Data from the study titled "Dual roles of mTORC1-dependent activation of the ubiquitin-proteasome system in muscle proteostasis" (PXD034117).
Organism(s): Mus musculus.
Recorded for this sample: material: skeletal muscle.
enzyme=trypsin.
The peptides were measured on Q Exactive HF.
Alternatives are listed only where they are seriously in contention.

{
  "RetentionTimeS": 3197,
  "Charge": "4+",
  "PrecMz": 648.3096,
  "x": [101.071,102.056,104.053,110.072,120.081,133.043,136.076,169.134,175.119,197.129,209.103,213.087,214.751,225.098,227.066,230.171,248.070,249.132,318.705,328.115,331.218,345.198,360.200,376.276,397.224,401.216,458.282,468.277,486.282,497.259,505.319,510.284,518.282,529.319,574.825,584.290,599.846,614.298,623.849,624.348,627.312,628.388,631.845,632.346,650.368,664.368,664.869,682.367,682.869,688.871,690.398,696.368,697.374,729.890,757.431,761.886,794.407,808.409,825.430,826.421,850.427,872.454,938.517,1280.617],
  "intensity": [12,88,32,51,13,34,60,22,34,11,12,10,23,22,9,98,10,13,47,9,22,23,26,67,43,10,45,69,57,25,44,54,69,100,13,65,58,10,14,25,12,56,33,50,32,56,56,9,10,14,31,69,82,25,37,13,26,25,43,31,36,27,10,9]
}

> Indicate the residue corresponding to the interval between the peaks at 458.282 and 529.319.
Observed difference: 71.037. Matching residue: alanine (A). Residue mass: 71.037.

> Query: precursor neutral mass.
2589.209 Da; that is (m/z − 1.00728) times 4.

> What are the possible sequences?
#1 (+229.16)-DLAVEDTEEYSC(+57.02)VC(+57.02)GQEK(+229.16) | 0.99

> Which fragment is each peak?
imm(Q)	101.071
imm(E)	102.056
imm(C(cam))	133.043
imm(Y)	136.076
whole tag	230.171
b1	345.198
y1	376.276
b2	458.282
y2	505.319
b3	529.319
b4	628.388
y4	690.398
b5	757.431
y5	850.427
b6	872.454
Probably co-isolated: (+229.16)-K(+229.16)M(+15.99)EGDLNEMEIQLSHANR, 4+, precursor 648.09. Ions: y1 175.119, y3 360.200, y4 497.259, y5 584.290, y6 697.374, y7 825.430, y8 938.517